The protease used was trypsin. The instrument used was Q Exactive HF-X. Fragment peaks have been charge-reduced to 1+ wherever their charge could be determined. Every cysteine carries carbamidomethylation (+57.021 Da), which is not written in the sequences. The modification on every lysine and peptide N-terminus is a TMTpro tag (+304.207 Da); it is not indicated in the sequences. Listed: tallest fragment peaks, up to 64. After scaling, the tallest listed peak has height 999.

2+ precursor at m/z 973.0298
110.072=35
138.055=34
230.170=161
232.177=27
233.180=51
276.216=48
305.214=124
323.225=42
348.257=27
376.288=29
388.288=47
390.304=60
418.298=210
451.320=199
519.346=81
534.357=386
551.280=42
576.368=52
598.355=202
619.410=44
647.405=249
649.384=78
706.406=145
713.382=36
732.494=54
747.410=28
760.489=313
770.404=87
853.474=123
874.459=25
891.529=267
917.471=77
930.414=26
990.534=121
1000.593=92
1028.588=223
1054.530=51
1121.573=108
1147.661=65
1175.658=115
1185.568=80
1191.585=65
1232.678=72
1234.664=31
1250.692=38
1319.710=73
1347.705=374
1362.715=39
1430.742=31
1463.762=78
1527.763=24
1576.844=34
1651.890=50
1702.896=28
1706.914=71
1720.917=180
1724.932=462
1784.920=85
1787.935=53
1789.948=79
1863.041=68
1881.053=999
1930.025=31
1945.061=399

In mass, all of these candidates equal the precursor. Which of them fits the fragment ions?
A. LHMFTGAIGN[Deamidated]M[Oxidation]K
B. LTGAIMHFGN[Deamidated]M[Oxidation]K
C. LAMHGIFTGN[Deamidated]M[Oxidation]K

B = LTGAIMHFGN[Deamidated]M[Oxidation]K. The number of matched b and y ions is 9 for A, 18 for B and 9 for C.

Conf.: 0.99
Peak identities:
1945.061: precursor
534.357: y2-CH4SO
1347.705: b10
760.489: b5
891.529: b6
647.405: b4
1028.588: b7
418.298: b1
598.355: y2
451.320: y1
706.406: y4-CH4SO
305.214: whole tag
853.474: y5-CH4SO
990.534: y6-CH4SO
1175.658: b8
1121.573: y7-CH4SO
1000.593: a7
770.404: y4
519.346: b2
1185.568: y7
1463.762: y11-CH4SO
649.384: y3-CH4SO
917.471: y5
1319.710: a10
1232.678: b9
1147.661: a8
390.304: a1
732.494: a5
576.368: b3
1054.530: y6
619.410: a4
1362.715: y10-CH4SO
713.382: y3
110.072: immonium H
1234.664: y8-CH4SO
1430.742: b11-CH4SO
1527.763: y11